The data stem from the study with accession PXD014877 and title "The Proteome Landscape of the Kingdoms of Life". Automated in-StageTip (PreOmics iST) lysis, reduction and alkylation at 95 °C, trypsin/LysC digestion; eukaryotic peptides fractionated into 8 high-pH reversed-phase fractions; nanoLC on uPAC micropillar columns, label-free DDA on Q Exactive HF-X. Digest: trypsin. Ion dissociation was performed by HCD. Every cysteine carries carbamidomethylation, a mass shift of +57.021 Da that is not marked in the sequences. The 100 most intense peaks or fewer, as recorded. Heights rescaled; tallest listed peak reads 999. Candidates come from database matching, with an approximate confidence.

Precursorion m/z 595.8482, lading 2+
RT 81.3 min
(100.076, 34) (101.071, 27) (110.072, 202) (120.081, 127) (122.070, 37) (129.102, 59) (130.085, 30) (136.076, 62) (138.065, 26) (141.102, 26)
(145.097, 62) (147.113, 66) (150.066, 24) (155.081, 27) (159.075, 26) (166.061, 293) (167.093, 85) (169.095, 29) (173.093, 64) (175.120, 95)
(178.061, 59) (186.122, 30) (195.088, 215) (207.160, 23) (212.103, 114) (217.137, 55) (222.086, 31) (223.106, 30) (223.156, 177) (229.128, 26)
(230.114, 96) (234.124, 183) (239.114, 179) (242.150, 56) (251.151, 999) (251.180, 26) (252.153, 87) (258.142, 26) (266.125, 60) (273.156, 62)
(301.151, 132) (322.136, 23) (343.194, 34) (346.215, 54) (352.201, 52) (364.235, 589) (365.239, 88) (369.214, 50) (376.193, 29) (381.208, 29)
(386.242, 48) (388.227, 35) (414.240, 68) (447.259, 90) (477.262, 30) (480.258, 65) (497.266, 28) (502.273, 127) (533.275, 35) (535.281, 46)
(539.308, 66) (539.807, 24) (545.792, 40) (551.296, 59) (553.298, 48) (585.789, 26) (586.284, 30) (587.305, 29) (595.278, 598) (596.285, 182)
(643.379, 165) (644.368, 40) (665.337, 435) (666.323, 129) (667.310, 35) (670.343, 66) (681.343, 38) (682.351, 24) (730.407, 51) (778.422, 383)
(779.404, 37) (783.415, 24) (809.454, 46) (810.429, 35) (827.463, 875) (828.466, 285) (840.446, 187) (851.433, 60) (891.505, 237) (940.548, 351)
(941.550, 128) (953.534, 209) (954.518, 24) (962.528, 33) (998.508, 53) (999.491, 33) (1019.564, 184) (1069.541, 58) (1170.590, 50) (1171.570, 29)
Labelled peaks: 101.071 imm Q; 110.072 imm H; 129.102 y1-H2O; 130.085 y1-NH3; 145.097 int. TA-CO; 147.113 y1; 155.081 int. TA-H2O; 173.093 int. TA; 223.156 a2; 251.151 b2; 252.153 b2 M+1; 258.142 y2-NH3; 301.151 int. TAQ; 364.235 b3; 365.239 b3 M+1; 369.214 int. PVTA; 414.240 y8²⁺; 447.259 y4; 539.308 y10²⁺; 539.807 y10²⁺ M+1; 553.298 int. PSPVTA; 643.379 y6; 730.407 y7; 809.454 y8-H2O; 827.463 y8; 828.466 y8 M+1; 940.548 y9; 941.550 y9 M+1
Ranked matches:
* IHLPSPVTAQK, probability 0.99
Formula: C54H91N15O15 | Precursor error: -0.1 ppm | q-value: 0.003 | Termini: one end was not made by the enzyme | Order taken from the database: P6-V7, T8-Q10